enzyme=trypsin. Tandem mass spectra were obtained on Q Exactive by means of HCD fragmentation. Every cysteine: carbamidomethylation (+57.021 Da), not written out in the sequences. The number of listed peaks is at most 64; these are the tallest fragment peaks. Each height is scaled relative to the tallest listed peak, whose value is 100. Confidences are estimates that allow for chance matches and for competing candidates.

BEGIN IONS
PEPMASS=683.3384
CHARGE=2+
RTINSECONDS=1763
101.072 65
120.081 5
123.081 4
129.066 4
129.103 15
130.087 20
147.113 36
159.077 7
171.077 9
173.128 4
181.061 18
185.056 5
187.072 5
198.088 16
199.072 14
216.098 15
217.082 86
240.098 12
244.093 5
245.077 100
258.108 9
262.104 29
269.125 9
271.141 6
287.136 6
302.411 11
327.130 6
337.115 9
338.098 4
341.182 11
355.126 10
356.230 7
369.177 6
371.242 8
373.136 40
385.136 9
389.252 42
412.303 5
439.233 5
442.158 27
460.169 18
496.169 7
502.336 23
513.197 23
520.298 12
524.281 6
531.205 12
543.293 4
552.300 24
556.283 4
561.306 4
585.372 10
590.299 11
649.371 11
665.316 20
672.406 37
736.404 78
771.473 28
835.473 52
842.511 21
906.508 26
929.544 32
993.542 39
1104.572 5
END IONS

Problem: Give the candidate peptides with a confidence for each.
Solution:
* DEQSAVSM(ox)LK(gg)K [confident, 99%]

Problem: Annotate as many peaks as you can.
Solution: 147.11 = y1, 389.25 = y2, 502.34 = y3, 649.37 = y4, 736.40 = y5, 835.47 = y6, 906.51 = y7, 993.54 = y8, 561.31 = y9^2, 245.08 = b2, 373.14 = b3, 460.17 = b4, 531.21 = b5, 129.10 = y1-18, 130.09 = y1-17, 371.24 = y2-18, 585.37 = y4-64, 672.41 = y5-64, 771.47 = y6-64, 842.51 = y7-64, 929.54 = y8-64, 1104.57 = y9-17, 552.30 = y9-18^2, 355.13 = b3-18, 442.16 = b4-18, 513.20 = b5-18, 217.08 = a2, 159.08 = int SA, 198.09 = int QS-18, 216.10 = int QS, 240.10 = int EQ-18, 258.11 = int EQ, 269.13 = int QSA-18, 287.14 = int QSA, 356.23 = int LK(gg), 590.30 = int SM(ox)LK(gg), 101.07 = Q immonium

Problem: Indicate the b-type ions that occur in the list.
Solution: b2, b3, b4 and b5.

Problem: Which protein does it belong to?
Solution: Spectrin beta chain, non-erythrocytic 1 (SPTBN1, Q01082), residues 1623 to 1633.

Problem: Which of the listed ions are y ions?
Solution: y1, y2, y3, y4, y5, y6, y7, y8 and y9.

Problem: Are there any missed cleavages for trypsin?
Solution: None.